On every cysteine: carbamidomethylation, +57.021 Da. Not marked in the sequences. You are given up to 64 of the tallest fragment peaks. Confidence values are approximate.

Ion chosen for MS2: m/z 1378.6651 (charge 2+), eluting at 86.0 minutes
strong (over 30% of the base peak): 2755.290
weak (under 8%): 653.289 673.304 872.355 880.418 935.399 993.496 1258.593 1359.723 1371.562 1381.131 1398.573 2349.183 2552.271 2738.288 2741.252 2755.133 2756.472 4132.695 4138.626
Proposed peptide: QTQIFSTYADNQPGVLIQVYEGER - 60%
Measured neutral mass: 2755.316 Da
Peak labels:
y8 993.496
y5 653.289
y12 1359.723
y7 880.418

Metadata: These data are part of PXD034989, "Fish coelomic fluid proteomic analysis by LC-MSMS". Proteolysis: trypsin. Instrument = timsTOF Pro.